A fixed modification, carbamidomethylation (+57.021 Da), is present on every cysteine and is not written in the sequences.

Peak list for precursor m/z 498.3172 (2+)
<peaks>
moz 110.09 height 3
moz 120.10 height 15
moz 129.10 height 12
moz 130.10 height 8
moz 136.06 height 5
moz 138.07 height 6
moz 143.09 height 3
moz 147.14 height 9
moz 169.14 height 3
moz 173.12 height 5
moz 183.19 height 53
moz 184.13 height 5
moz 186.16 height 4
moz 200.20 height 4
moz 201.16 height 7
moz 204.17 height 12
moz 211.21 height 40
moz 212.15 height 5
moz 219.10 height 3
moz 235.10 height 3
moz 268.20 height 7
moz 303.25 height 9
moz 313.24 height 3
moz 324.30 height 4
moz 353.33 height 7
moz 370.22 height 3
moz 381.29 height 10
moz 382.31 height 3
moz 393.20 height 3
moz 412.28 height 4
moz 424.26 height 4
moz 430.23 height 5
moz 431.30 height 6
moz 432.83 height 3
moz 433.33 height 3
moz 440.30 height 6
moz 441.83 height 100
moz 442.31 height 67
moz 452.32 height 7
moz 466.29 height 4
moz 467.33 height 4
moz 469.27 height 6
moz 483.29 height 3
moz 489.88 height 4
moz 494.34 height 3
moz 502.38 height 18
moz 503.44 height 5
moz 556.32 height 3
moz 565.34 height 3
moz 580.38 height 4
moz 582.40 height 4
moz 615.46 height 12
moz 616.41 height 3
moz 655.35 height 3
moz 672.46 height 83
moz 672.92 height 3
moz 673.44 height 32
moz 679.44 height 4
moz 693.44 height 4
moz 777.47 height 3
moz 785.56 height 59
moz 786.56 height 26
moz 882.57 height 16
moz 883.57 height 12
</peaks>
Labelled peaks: y9^2 = 441.83, y7 = 672.46, y8 = 785.56, a2 = 183.19, b2 = 211.21, y8 iso1 = 786.56, y5 = 502.38, y9 = 882.57, y2 = 204.17, y1-H2O = 129.10, y9 iso1 = 883.57, y6 = 615.46, b4 = 381.29, y1 = 147.14, y3 = 303.25, a4 = 353.33, y4 = 431.30, y5 iso1 = 503.44, b7 = 693.44, b3 = 324.30, y2-H2O = 186.16, b5 = 494.34, b4 iso1 = 382.31, y6 iso1 = 616.41, b6 = 565.34
Top candidate: LPLGIAQVGK
ID confidence: almost certain, 99%
Modifications: none
Elemental formula: C46H82N12O12
Intensity explained: 66%
Backbone bonds with an ion: 9 of 9
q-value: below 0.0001
Protein: glycine--tRNA ligase (Nmar_0063, A9A554)
Taxon: Nitrosopumilus maritimus
Neutral mass: 994.620 Da
Order not fixed by the main ion series: none

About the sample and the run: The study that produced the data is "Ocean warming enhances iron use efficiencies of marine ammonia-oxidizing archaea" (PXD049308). Sampled organism(s): Nitrosopumilus maritimus SCM1. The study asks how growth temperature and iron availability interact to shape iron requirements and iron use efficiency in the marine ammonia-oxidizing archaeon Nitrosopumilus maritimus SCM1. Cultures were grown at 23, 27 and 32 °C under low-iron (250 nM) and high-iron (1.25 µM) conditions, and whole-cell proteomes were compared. Sample details: strain: SCM1; material: whole cells; medium: trace metal clean medium with 1 mM ammonia. Enzymatic digestion was performed using trypsin. For these measurements the instrument was Orbitrap Fusion. Fragment tolerance: 0.5 m/z.